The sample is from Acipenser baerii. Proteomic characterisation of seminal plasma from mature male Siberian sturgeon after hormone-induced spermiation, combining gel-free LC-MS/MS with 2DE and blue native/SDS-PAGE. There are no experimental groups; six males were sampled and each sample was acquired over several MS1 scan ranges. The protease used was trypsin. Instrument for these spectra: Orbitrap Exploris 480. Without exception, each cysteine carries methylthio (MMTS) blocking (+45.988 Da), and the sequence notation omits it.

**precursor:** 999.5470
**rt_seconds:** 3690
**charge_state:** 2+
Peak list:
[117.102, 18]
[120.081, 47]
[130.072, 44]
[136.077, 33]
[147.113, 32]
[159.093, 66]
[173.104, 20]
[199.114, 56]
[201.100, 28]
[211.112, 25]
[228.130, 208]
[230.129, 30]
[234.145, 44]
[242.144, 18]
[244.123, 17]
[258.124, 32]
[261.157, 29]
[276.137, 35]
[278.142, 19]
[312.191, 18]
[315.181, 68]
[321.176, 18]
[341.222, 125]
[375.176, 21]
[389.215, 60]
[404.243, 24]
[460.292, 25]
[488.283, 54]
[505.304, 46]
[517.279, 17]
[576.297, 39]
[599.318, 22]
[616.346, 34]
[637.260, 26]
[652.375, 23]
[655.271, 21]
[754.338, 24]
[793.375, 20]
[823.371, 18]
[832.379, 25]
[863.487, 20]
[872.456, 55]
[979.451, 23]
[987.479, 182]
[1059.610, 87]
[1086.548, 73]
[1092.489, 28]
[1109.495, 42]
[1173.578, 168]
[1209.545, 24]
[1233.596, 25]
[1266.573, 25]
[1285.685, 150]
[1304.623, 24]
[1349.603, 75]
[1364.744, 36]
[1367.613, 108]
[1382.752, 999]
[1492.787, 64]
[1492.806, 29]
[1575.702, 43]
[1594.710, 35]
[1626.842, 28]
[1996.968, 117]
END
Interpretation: VQLFQPPEPVQSLTLSSK
Probability correct: 0.99
PTMs: none; Calculated mass: 1997.0833 Da; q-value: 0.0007; Residues the ladder does not order: V1-Q2, P7-E8, P9-V10, Q11-L15
Fragment matches: 120.081 (imm F), 147.113 (y(1)), 228.130 (b(2)), 234.145 (y(2)), 276.137 (int FQ), 321.176 (y(3)), 341.222 (b(3)), 389.215 (int QLF), 460.292 (a(4)), 488.283 (b(4)), 517.279 (int QLFQ), 599.318 (b(5)-NH3), 616.346 (b(5)), 863.487 (y(8)), 1059.610 (y(10)), 1285.685 (y(12)), 1364.744 (y(13)-H2O), 1382.752 (y(13)), 1492.806 (y(14)-H2O)